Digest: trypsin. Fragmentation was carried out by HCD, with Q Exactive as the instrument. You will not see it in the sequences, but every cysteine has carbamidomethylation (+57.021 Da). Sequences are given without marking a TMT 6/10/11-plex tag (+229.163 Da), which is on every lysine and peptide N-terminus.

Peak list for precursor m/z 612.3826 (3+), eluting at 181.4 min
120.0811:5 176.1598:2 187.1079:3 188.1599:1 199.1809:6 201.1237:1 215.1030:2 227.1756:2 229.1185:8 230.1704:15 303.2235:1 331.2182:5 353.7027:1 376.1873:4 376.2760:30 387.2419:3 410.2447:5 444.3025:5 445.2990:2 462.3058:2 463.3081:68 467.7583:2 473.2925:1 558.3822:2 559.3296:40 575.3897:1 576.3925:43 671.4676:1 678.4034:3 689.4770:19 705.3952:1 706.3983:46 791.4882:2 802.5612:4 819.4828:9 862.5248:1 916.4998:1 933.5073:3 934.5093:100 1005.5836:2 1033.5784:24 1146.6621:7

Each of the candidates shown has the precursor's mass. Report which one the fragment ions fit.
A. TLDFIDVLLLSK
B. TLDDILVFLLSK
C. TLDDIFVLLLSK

Result: A, TLDFIDVLLLSK.

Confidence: near certain, 99%
Peak assignments: 120.08 (imm F) | 187.11 (int(DV-CO)) | 199.18 (int(LL-CO)) | 201.12 (int(LS)) | 215.10 (int(DV)) | 227.18 (int(LL)) | 229.12 (int(LD)) | 230.17 (intact tag) | 303.22 (a1) | 331.22 (b1) | 376.19 (int(LDF)) | 376.28 (y1) | 444.30 (b2) | 445.30 (y2-H2O) | 463.31 (y2) | 558.38 (y3-H2O) | 559.33 (b3) | 576.39 (y3) | 671.47 (y4-H2O) | 678.40 (a4) | 689.48 (y4) | 706.40 (b4) | 791.49 (a5) | 802.56 (y5) | 819.48 (b5) | 916.50 (b6-H2O) | 934.51 (b6) | 1005.58 (a7) | 1033.58 (b7) | 1146.66 (b8)